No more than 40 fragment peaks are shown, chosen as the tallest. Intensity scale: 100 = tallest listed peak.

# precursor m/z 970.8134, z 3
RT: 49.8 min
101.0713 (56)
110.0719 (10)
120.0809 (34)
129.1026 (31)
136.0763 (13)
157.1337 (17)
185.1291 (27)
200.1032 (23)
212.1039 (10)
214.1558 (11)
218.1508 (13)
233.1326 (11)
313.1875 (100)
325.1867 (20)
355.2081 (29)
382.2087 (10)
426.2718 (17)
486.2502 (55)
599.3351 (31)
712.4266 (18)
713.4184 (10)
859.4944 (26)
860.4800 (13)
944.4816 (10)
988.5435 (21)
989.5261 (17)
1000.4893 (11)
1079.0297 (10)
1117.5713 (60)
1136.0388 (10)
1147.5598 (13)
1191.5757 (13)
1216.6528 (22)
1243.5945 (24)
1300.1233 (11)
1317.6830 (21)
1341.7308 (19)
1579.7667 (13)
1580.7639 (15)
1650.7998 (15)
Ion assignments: y2 +AK = 218.1508, y3 +H = 355.2081, y4 +M = 486.2502, y5 +I = 599.3351, y6 +L = 712.4266, y7 +F = 859.4944, y8 +E = 988.5435, y9 +E = 1117.5713, y10 +V = 1216.6528, y11 +T = 1317.6830, y13 +DM[+15.9949] = 1579.7667, y14 +A = 1650.7998, b2 +IA = 185.1291, b3 +Q = 313.1875, b4 +L = 426.2718, b9 = 1000.4893, b10 +F = 1147.5598, y1-H2O = 129.1026, a2 = 157.1337, int AQ = 200.1032, Q immonium = 101.0713, H immonium = 110.0719, F immonium = 120.0809, y13+i = 1580.7639
Likeliest peptide: IAQLSQNMNFLADM[+15.9949]TVEEFLIMHAK (0.99)
Elemental formula: C128H204N32O39S3 | Calculated monoisotopic mass: 2909.4126 Da | Explained intensity: 76% | Protein's organism: Methanococcus maripaludis

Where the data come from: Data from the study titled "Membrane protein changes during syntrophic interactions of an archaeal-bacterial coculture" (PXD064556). The study covers Nitratidesulfovibrio vulgaris str. Hildenborough and Methanococcus maripaludis S2. Conditions of this sample: treatment: monoculture; material: whole cells; medium: CCMA medium, anaerobic, 37 °C; time: stationary phase. The enzyme used for digestion was trypsin. The peptide ions were fragmented by HCD; the mass spectrometer was Orbitrap Exploris 480.